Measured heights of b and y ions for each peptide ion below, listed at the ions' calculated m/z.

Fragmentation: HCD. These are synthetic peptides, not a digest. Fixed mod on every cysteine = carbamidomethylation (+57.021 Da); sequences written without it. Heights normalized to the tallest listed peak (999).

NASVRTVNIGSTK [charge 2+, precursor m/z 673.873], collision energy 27
248.1605 999 <y2>
392.2140 999 <y4>
955.5320 999 <b9>
1099.5854 999 <b11>

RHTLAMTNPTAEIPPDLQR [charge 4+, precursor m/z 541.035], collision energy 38
175.1190 250 <y1>
254.6532 30 <b4²⁺>
290.1717 100 <b5²⁺>
303.1775 20 <y2>
314.6743 100 <y5²⁺>
355.6920 70 <b6²⁺>
363.2007 400 <y6²⁺>
395.2150 70 <b3>
406.2158 70 <b7²⁺>
416.2616 370 <y3>
463.2373 260 <b8²⁺>
508.2990 100 <b4>
531.2885 180 <y4>
544.2839 20 <b15³⁺>
562.2875 30 <b10²⁺>
579.3362 230 <b5>
628.3413 649 <y5>
710.3766 200 <b6>
725.3940 999 <y6>
767.3958 70 <b14²⁺>
811.4243 130 <b7>
838.4781 80 <y7>
925.4672 490 <b8>
967.5208 30 <y8>
1038.5579 60 <y9>

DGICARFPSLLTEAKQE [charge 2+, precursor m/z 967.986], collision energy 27
276.1190 166 <y2>
404.2140 333 <y3>
475.2511 250 <y4>
673.3086 83 <b6>
705.3414 166 <y6>
766.3823 166 <b14²⁺>
820.3770 166 <b7>
830.4298 166 <b15²⁺>
894.4591 999 <b16²⁺>
910.4722 583 <y16²⁺>
1230.6300 250 <b11>
1460.7202 83 <b13>
1531.7573 83 <b14>

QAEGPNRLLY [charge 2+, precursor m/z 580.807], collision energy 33
182.0812 380 <y1>
200.1030 280 <b2>
295.1652 160 <y2>
329.1456 160 <b3>
377.1855 30 <b7²⁺>
386.1670 20 <b4>
388.2267 100 <y6²⁺>
416.7374 30 <y7²⁺>
433.7276 70 <b8²⁺>
481.2587 380 <y8²⁺>
490.2696 150 <b9²⁺>
564.3504 80 <y4>
678.3933 90 <y5>
753.3638 40 <b7>
775.4461 490 <y6>
832.4676 999 <y7>
866.4479 100 <b8>
961.5101 929 <y8>
979.5320 60 <b9>
1032.5472 210 <y9>

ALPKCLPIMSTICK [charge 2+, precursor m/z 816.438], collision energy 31
147.1128 50 <y1>
185.1284 40 <b2>
307.1435 220 <y2>
390.7255 10 <b7²⁺>
420.2275 50 <y3>
512.7877 20 <b9²⁺>
521.2752 40 <y4>
570.3068 50 <b5>
608.3073 70 <y5>
675.8508 90 <y11²⁺>
683.3909 60 <b6>
724.3771 999 <y12²⁺>
739.3477 60 <y6>
780.9191 40 <y13²⁺>
852.4318 30 <y7>
893.5277 10 <b8>
949.4846 539 <y8>
1024.5682 10 <b9>
1062.5686 150 <y9>
1222.5992 280 <y10>
1325.7319 30 <b12>
1350.6942 50 <y11>
1447.7469 120 <y12>

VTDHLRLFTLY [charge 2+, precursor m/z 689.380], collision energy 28
182.0812 220 <y1>
201.1234 70 <b2>
295.1652 240 <y2>
316.1503 10 <b3>
361.7008 30 <b6²⁺>
396.2129 50 <y3>
418.2429 60 <b7²⁺>
453.2092 90 <b4>
491.7771 220 <b8²⁺>
531.8083 200 <y8²⁺>
542.3009 999 <b9²⁺>
543.2813 20 <y4>
566.2933 80 <b5>
589.3218 130 <y9²⁺>
598.8430 619 <b10²⁺>
639.8457 180 <y10²⁺>
722.3944 70 <b6>
812.4665 120 <y6>
835.4785 60 <b7>
925.5505 120 <y7>
982.5469 130 <b8>
1062.6095 60 <y8>
1083.5946 170 <b9>
1177.6365 100 <y9>
1196.6786 100 <b10>
1278.6841 20 <y10>